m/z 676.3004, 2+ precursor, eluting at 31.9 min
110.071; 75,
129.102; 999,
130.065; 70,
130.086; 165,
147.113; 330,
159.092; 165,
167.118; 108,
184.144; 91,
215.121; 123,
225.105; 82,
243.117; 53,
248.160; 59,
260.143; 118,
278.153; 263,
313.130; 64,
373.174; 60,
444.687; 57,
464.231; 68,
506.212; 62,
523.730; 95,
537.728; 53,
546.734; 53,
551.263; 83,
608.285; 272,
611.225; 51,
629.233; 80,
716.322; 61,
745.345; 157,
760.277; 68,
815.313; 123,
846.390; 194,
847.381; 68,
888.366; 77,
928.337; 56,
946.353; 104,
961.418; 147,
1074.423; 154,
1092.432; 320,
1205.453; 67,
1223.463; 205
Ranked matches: {"KMMDTHGSWMK": "confident"}
Calculated monoisotopic mass: 1350.5883 Da | Explained intensity: 63% | Cleavages seen: 9 of 10 | From protein: Olfactomedin-like protein 1 (OLFML1, Q6UWY5) | Residues: 156-166
Fragment assignments: 110.07 is immonium H; 129.10 is y1-H2O; 130.09 is y1-NH3; 147.11 is y1; 159.09 is immonium W; 243.12 is b2-NH3; 260.14 is b2; 278.15 is y2; 373.17 is y6^2; 444.69 is b8^2; 464.23 is y3; 506.21 is b4; 537.73 is b9^2; 546.73 is y9^2; 551.26 is y4; 608.29 is y5; 745.35 is y6; 846.39 is y7; 888.37 is b8; 961.42 is y8

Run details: The sample was prepared from Homo sapiens. Recorded for this sample: clinical group: histologically normal; time: adult; material: ovary; extract: basic reversed-phase peptide fractionation; method: basic reversed-phase fractionation, LTQ Orbitrap Elite; fraction: 11. Digestion: trypsin. These are HCD spectra.